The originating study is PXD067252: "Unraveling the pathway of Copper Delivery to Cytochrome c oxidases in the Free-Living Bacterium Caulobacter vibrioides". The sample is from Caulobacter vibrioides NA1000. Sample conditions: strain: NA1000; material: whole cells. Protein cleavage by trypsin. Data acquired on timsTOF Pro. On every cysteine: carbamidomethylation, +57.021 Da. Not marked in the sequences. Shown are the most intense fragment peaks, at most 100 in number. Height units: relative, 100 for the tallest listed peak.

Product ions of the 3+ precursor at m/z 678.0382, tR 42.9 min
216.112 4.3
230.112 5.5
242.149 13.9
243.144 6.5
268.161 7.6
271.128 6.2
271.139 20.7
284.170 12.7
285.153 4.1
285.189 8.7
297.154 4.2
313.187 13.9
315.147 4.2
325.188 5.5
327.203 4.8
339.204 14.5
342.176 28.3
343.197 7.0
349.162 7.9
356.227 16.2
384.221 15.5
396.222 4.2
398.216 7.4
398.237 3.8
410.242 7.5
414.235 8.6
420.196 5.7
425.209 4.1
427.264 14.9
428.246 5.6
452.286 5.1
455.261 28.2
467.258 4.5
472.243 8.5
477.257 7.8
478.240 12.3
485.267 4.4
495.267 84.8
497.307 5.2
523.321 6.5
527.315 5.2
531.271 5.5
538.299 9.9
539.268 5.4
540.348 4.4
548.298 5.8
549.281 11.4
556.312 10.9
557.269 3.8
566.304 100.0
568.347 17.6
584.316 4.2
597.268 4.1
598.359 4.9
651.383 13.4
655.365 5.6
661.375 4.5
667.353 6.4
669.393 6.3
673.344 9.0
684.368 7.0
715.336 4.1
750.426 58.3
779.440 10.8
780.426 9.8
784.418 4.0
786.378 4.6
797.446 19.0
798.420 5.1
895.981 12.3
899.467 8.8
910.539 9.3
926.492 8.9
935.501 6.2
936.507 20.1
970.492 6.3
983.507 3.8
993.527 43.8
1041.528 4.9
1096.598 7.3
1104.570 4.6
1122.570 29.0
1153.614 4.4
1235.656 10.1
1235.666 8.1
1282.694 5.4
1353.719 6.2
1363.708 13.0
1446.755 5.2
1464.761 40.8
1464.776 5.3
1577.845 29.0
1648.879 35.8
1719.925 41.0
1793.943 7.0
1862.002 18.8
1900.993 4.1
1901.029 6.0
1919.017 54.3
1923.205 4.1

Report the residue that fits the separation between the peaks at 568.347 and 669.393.
The interval measures 101.046 and matches threonine (T), residue mass 101.048.

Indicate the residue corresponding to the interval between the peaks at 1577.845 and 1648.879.
It works out to 71.034, which fits alanine (A) (residue mass 71.037).

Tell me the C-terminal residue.
Lysine, written K.

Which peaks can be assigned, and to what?
- y2, 284.17
- y3, 398.22
- y4, 495.27
- y5, 566.30
- y7, 750.43
- y8, 936.51
- y9, 993.53
- y10, 1122.57
- y11, 1235.66
- y12, 1363.71
- y13, 1464.76
- y14, 1577.85
- y15, 1648.88
- y16, 1719.93
- y17^2, 895.98
- y18, 1862.00
- y19, 1919.02
- b3, 242.15
- b4, 313.19
- b5, 384.22
- b6, 455.26
- b7, 568.35
- b8, 669.39
- b9, 797.45
- b10, 910.54
- b12, 1096.60
- b14, 1353.72
- y4-H2O, 477.26
- y4-NH3, 478.24
- y5-NH3, 549.28
- y10-H2O, 1104.57
- y13-H2O, 1446.76
- y19-H2O, 1900.99
- b8-H2O, 651.38
- b9-H2O, 779.44
- b9-NH3, 780.43
- a5, 356.23
- a6, 427.26
- a7, 540.35
- internal TQ, 230.11
- internal GAAA, 271.14
- internal GWA, 315.15
- internal ITQ-H2O, 325.19
- internal AAAI, 327.20
- internal ITQ, 343.20
- internal PNH, 349.16
- internal IAPN, 396.22
- internal AITQ, 414.24
- internal APNH, 420.20
- internal TQLE, 472.24

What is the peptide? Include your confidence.
IGAAAAITQLEGWAIAPNHK (near certain)

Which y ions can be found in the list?
y2, y3, y4, y5, y7, y8, y9, y10, y11, y12, y13, y14, y15, y16, y17, y18 and y19.

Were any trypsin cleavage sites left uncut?
The peptide contains none.

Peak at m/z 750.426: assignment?
The peak at m/z 750.426 is the ion y7, which here means the last 7 residues (AIAPNHK), charge 1+.